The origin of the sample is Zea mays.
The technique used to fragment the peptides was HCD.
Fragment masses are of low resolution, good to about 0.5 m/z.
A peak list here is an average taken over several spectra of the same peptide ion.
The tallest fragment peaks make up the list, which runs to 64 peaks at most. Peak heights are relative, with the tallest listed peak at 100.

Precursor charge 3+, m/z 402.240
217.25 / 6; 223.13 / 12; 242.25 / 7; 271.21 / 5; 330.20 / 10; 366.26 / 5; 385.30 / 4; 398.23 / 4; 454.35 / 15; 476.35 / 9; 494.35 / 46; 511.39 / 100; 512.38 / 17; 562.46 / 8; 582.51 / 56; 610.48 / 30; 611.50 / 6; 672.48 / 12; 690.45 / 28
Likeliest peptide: RLALGVTPSYK (probable, 90%)
Modifications: none; Molecular formula: C55H93N15O15; Residues the ladder does not order: R1-L4, P8-K11
Fragment annotation: 242.25: a2, 454.35: b4, 476.35: y4-18, 494.35: y4, 511.39: b5, 512.38: b5 M+1, 610.48: b6, 611.50: b6 M+1